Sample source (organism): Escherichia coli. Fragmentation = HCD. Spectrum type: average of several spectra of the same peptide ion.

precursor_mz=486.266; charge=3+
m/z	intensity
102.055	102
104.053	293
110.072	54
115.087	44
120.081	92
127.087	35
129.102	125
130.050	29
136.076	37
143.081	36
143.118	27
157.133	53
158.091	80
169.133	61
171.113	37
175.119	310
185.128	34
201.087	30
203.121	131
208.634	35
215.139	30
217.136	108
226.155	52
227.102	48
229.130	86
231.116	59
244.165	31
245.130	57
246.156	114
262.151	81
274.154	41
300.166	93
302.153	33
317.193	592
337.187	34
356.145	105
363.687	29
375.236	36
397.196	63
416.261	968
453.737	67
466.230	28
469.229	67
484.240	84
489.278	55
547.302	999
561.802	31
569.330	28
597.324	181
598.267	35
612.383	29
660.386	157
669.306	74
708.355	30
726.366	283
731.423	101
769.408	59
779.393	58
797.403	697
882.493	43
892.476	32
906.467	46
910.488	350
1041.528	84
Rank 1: KPEEIEALMVAAR - secure, 99%
Backbone bonds with an ion: 10 of 12
Source protein: Xaa-Pro aminopeptidase (pepP, P15034)
Residues: 427-439
Taxon: Escherichia coli
Residues whose order the peaks leave open: K1-P2
Peak annotations: 102.06 -> immonium E, 104.05 -> immonium M, 115.09 -> int AA-CO, 143.08 -> int AA, 143.12 -> int VA-CO, 157.13 -> int AL-CO, 158.09 -> y1-NH3, 171.11 -> int VA, 175.12 -> y1, 185.13 -> int AL, 201.09 -> int EA, 203.12 -> int MV-CO, 208.63 -> y4(2+), 217.14 -> int LM-CO, 226.16 -> b2, 227.10 -> int PE, 229.13 -> y2-NH3, 231.12 -> int MV, 245.13 -> int LM, 246.16 -> y2, 274.15 -> y5(2+), 300.17 -> y3-NH3, 302.15 -> int MVA, 317.19 -> y3, 337.19 -> b3-H2O, 356.15 -> int PEE, 363.69 -> b6(2+), 416.26 -> y4, 466.23 -> b4-H2O, 469.23 -> int PEEI, 484.24 -> b4, 547.30 -> y5, 561.80 -> b10-H2O(2+), 569.33 -> a5, 597.32 -> b5, 598.27 -> int PEEIE, 660.39 -> y6, 669.31 -> int PEEIEA, 708.36 -> b6-H2O, 726.37 -> b6, 731.42 -> y7, 769.41 -> a7, 779.39 -> b7-H2O, 797.40 -> b7, 882.49 -> a8, 892.48 -> b8-H2O, 910.49 -> b8, 1041.53 -> b9